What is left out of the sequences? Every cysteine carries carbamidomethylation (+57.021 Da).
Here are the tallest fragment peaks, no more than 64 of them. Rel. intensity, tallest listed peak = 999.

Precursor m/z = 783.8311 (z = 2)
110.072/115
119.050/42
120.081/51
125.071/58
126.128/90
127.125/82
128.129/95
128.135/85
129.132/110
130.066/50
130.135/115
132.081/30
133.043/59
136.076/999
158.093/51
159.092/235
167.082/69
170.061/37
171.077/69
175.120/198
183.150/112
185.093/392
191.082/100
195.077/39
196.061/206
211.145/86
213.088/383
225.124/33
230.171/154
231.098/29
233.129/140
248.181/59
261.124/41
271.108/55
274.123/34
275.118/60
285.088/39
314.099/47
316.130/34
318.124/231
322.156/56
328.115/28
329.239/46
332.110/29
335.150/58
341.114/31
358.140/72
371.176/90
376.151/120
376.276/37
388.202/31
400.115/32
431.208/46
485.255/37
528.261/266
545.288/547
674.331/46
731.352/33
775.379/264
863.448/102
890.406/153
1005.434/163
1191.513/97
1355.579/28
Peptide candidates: {"DPYWN[Deamidated]DTEPLCR": 0.99}
Elemental formula: C68H95N17O24S; Monoisotopic mass: 1565.6457 Da; Bond coverage: 9 of 11; Species: Mus musculus; Neutral mass: 1565.648 Da; Order taken from the database: D1-P2, P9-L10
Annotation: 133.043 imm C(cam), 136.076 imm Y, 158.093 y1-NH3, 159.092 imm W, 175.120 y1, 183.150 internal-PL-CO, 185.093 a2, 195.077 b2-H2O, 211.145 internal-PL, 213.088 b2, 231.098 internal-TE, 233.129 internal-PY-CO, 261.124 internal-PY, 274.123 internal-LC, 314.099 internal-N[Deamidated]DT-H2O, 318.124 y2-NH3, 332.110 internal-N[Deamidated]DT, 335.150 y2, 358.140 b3-H2O, 371.176 internal-PLC, 376.151 b3, 431.208 y3-NH3, 528.261 y4-NH3, 545.288 y4, 674.331 y5, 775.379 y6, 890.406 y7, 1005.434 y8, 1191.513 y9

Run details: The material is from Mus musculus. Conditions of this sample: strain: C57BL/6J; material: pancreatic islets.